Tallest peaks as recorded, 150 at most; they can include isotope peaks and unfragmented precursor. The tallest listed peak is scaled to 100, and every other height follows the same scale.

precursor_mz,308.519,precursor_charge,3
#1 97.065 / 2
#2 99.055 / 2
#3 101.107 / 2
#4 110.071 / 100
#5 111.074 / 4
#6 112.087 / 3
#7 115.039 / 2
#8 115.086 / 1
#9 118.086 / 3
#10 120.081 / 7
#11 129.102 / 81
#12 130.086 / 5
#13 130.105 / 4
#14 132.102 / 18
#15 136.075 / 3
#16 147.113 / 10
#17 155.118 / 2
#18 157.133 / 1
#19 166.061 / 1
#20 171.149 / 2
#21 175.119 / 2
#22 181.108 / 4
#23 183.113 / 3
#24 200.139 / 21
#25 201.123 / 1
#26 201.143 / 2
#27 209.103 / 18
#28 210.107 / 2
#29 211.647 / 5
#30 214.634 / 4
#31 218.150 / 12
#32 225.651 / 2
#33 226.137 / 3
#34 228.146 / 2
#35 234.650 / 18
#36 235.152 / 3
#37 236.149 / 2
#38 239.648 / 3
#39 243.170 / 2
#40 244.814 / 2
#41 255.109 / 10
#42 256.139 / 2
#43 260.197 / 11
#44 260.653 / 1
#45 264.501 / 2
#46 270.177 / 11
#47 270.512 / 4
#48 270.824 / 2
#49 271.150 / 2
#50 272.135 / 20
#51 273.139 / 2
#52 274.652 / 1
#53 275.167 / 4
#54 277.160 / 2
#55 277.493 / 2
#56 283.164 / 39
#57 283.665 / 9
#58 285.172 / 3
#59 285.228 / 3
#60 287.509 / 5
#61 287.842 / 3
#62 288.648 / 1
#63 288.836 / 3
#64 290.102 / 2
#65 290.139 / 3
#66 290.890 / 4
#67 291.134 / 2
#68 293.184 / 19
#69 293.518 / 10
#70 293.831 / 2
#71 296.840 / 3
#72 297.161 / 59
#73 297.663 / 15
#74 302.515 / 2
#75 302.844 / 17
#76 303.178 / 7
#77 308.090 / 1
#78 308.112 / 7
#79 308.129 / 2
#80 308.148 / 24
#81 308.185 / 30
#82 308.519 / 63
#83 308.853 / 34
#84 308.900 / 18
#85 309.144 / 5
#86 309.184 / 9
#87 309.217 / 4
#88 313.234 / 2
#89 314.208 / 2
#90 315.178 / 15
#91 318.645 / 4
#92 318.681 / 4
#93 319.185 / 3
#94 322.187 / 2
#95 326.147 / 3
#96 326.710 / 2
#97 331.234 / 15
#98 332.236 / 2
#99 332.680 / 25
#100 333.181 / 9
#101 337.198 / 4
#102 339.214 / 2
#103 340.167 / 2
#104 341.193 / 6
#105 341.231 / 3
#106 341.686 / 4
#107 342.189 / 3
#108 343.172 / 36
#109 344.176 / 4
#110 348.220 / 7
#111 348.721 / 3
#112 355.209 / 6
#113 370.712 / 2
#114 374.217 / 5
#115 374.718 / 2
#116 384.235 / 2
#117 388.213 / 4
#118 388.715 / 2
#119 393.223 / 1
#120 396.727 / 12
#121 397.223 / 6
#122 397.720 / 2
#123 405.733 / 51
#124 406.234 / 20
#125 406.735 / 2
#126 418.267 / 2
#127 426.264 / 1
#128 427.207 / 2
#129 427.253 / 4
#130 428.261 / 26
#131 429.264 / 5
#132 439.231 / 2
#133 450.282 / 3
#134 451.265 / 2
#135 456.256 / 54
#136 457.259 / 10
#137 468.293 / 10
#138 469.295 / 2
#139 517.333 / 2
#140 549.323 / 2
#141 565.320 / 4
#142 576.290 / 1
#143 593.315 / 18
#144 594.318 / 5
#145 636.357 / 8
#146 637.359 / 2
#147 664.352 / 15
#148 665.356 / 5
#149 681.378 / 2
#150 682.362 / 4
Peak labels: y1 (132.102) | y2 (260.197) | y3 (331.234) | y4 (468.293) | y4^2+ (234.650) | y6^2+ (326.710) | y7^3+ (270.177) | b2 (272.135) | b3 (343.172) | b4 (456.256) | b5 (593.315) | b5^2+ (297.161) | b6 (664.352) | b6^2+ (332.680) | b7^2+ (396.727) | y2-NH3 (243.170) | y3-NH3 (314.208) | y4-H2O (450.282) | y4-NH3 (451.265) | y4-NH3^2+ (226.137) | b2-NH3 (255.109) | b3-NH3 (326.147) | b4-NH3 (439.231) | b5-NH3 (576.290) | b5-NH3^2+ (288.648) | b7-NH3^2+ (388.213) | a3 (315.178) | a4 (428.261) | a5 (565.320) | a6 (636.357) | parent-H2O^3+ (302.515) | parent-NH3^3+ (302.844) | parent^3+ (308.519) | int(HA-CO) (181.108) | int(AK) (200.139) | int(HA) (209.103) | int(RA) (228.146) | int(ALH) (322.187) | int(HAK) (337.198) | int(RAL) (341.231) | int(ALHA) (393.223) | imm K (101.107) | imm H (110.071) | imm R-NH3 (112.087) | imm H M+1 (111.074) | int(AK) M+1 (201.143) | int(HA) M+1 (210.107) | y4^2+ M+1 (235.152) | y7^3+ M+1 (270.512) | b2 M+1 (273.139) | b5^2+ M+1 (297.663) | parent-NH3^3+ M+1 (303.178) | parent^3+ M+1 (308.853) | y3 M+1 (332.236) | b6^2+ M+1 (333.181) | b3 M+1 (344.176) | b7-NH3^2+ M+1 (388.715) | a4 M+1 (429.264) | b4 M+1 (457.259) | y4 M+1 (469.295) | b5 M+1 (594.318) | a6 M+1 (637.359) | b6 M+1 (665.356)
Rank 1: DRALHAKL, probability 99%
PTMs: none; Cleavages seen: 7 of 7; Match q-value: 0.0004; Protein match: Breast cancer anti-estrogen resistance protein 1 (BCAR1, P56945); Protein positions: 534-541; Species: Homo sapiens; Measured neutral mass: 922.535 Da

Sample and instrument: Sample source (organism): Homo sapiens. Experimental condition: strain: LP-1; material: cell line MHC class I immunopeptides; extract: 20% acetonitrile C18 elution. Proteolytic digestion was not part of the sample preparation. Spectra were recorded on Q Exactive using HCD fragmentation.